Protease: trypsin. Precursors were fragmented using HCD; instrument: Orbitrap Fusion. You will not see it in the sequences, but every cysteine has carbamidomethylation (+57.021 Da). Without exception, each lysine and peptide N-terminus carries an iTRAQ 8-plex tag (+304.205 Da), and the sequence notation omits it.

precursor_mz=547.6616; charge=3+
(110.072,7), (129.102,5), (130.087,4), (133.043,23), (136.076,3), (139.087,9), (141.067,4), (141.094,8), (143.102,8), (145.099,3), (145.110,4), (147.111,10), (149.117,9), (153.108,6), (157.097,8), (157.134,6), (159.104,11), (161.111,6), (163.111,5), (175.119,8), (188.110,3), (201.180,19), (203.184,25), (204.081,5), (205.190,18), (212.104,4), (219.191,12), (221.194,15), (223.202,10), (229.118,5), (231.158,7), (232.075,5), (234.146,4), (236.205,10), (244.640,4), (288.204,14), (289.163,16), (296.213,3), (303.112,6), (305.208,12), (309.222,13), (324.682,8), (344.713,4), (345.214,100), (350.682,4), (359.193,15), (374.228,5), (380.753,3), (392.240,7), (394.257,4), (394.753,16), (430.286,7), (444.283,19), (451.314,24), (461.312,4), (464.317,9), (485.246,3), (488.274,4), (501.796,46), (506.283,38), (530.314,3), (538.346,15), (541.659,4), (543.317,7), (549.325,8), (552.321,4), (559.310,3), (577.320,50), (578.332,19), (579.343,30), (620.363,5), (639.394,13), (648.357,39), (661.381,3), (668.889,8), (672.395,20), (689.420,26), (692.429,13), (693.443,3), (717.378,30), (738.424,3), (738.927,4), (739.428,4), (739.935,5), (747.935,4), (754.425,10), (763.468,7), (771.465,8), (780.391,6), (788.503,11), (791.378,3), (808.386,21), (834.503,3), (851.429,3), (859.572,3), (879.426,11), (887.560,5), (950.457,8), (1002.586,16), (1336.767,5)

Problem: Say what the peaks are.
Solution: [(231.16, "b1^2"), (345.21, "b3^2"), (394.75, "b4^2"), (444.28, "b5^2"), (451.31, "y1"), (461.31, "b1"), (501.80, "b6^2"), (538.35, "y2"), (541.66, "precursor-H2O^3"), (543.32, "b7-H2O^2"), (552.32, "b7^2"), (639.39, "y3"), (672.40, "b3-NH3"), (689.42, "b3"), (754.43, "y4"), (771.47, "b4-NH3"), (788.50, "b4"), (887.56, "b5"), (1002.59, "b6")]

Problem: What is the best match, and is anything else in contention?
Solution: RLDVVDTSK
Confidence in the match: 99%

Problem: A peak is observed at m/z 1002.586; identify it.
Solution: Ion: b6. m/z: 1002.586. Corresponds to the first 6 residues (RLDVVD), charge 1+.

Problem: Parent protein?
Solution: Titin (A0A480SN35), residues 23326 to 23334; it is shared, with other genes numbering 18.

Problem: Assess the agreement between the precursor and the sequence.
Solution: The error is -5.4 ppm relative to the theoretical m/z of 547.6646.

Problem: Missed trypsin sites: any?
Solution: 1 skipped, after R1.